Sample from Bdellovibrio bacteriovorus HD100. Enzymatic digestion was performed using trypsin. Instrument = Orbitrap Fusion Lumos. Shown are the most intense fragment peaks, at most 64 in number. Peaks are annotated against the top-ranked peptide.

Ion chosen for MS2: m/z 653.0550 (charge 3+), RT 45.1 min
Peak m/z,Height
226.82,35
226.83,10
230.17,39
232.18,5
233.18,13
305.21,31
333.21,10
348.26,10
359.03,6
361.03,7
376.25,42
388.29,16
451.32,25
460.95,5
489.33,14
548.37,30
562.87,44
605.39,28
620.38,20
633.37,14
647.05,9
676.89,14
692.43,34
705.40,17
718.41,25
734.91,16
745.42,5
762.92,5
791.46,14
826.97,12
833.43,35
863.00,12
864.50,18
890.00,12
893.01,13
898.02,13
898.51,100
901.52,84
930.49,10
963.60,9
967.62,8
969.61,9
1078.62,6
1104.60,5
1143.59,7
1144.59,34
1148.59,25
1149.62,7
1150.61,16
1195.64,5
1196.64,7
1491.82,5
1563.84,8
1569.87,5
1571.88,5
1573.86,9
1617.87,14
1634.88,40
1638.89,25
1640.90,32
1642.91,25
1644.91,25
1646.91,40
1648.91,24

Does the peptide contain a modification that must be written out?
Yes, it is modified: a TMTpro tag on the N-terminus, a TMTpro tag on K6 and a TMTpro tag on K10.

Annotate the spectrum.
305.21  whole tag
348.26  a1
376.25  b1
451.32  y1
489.33  b2
548.37  y2
562.87  y5²⁺
605.39  y3
620.38  y6²⁺
633.37  b6²⁺
647.05  precursor-H2O³⁺
676.89  b7²⁺
692.43  y4
705.40  b8²⁺
718.41  b4
734.91  y8²⁺
791.46  y9²⁺
833.43  b5

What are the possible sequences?
[TMTpro]-ALNDDK[TMTpro]SGPK[TMTpro], very high, 99%

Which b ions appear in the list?
b1, b2, b4, b5, b6, b7 and b8.

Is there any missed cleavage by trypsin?
Yes; the enzyme missed 1, after K6.